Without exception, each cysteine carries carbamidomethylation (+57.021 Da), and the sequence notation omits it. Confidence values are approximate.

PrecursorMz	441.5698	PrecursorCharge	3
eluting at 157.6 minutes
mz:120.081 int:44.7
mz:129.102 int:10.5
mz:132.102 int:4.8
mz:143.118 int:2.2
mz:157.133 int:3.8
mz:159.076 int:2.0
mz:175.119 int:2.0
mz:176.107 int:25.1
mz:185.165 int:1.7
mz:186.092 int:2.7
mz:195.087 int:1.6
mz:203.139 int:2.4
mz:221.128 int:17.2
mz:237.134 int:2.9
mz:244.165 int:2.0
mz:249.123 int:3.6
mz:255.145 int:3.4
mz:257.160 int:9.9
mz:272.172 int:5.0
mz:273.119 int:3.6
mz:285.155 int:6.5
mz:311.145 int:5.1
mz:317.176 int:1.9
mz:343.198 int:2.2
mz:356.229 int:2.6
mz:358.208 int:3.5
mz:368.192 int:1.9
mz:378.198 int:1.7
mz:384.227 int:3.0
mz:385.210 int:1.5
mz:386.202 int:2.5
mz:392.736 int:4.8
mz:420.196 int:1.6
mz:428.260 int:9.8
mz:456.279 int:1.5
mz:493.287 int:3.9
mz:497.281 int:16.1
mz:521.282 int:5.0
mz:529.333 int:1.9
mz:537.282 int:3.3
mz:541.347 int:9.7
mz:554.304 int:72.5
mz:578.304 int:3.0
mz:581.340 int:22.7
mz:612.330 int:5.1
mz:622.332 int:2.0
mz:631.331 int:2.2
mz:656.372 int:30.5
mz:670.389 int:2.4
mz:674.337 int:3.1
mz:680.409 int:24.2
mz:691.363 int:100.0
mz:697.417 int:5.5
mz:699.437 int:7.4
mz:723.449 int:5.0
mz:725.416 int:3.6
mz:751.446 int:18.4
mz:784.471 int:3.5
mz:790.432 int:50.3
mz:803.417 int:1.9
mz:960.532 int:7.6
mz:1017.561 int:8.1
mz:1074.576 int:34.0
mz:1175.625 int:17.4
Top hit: FTGGGIVHGPQPR
Assignment confidence: secure
Molecular formula: C59H91N19O16 | Theoretical neutral mass: 1321.6891 Da | Precursor error: -1.2 ppm | Backbone bonds with an ion: 10 of 12 | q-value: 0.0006 | Protein match: Large ribosomal subunit protein uL4 (rplD, A0A6N2SER3) | Position in protein: 86-98 | Protein's organism: Schaalia odontolytica | Measured neutral mass: 1321.688 Da | Specificity: one end was not made by the enzyme
Fragment ions:
120.08	Imm-F
159.08	int. TG
175.12	y1
195.09	int. HG
221.13	a2
237.13	int. VH
249.12	b2
255.15	y2-NH3
272.17	y2
273.12	int. TGGG
285.16	int. GGGI
420.20	int. HGPQ
497.28	y4
537.28	y5-NH3
554.30	y5
674.34	y6-NH3
691.36	y6
790.43	y7
960.53	y9
1017.56	y10
1074.58	y11
1175.63	y12

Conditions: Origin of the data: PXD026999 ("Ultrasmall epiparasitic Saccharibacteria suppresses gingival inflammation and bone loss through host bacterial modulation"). The sample was sourced from Schaalia odontolytica. The sample: material: cell wall; medium: brain heart infusion (BHI) broth; time: 24 h growth; extract: mutanolysin-released cell wall proteins. Enzyme: trypsin. Spectra from Orbitrap Fusion.